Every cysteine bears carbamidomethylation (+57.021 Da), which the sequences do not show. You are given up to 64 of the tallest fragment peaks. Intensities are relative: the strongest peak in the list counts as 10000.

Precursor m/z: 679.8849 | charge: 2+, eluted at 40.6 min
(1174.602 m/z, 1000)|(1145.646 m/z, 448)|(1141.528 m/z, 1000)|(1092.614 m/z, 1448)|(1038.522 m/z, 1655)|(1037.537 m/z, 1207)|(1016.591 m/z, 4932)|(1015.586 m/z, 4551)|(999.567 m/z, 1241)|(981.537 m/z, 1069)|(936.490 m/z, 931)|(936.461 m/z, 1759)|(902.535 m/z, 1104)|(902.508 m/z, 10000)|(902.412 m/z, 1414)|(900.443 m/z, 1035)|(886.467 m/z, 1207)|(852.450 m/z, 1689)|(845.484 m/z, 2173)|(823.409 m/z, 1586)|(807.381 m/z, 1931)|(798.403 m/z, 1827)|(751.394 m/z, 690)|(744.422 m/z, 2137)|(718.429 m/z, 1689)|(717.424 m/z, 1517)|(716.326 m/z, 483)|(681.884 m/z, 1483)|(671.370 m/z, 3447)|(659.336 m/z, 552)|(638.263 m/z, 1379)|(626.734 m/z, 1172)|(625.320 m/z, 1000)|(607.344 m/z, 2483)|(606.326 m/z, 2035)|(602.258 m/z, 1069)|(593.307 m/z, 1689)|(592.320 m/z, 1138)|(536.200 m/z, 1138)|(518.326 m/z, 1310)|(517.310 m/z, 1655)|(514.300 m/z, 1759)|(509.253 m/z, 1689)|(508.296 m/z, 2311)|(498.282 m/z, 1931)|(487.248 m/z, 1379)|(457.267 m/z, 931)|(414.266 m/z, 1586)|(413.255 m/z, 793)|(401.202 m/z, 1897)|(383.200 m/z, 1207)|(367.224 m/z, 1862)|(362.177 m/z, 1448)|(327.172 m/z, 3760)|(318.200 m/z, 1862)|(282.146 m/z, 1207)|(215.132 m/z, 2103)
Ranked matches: {"LTELGQSLSALAR": "90%"}
Mods: none; Monoisotopic mass: 1357.7565 Da; Precursor mass error: -0.9 ppm; Source protein: MarR-family transcriptional regulator (CCNA_01913, A0A0H3C8H9); Protein positions: 84-96; Species: Caulobacter vibrioides; Order not fixed by the main ion series: L1-E3, S7-L8, S9-R13
Peak labels:
517.310	y5
717.424	y7
845.484	y8
902.508	y9
1015.586	y10
508.296	y10(2+)
457.267	b4
413.255	y4-NH3
625.320	b6-NH3
671.370	prec-NH3(2+)
401.202	TELG internal
1016.591	y10 iso1

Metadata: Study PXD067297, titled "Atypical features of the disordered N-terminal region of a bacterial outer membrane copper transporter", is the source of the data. The sample comes from Caulobacter vibrioides NA1000. Recorded for this sample: strain: NA1000; medium: PYE. The proteins were cleaved with trypsin. For these measurements the instrument was timsTOF Pro.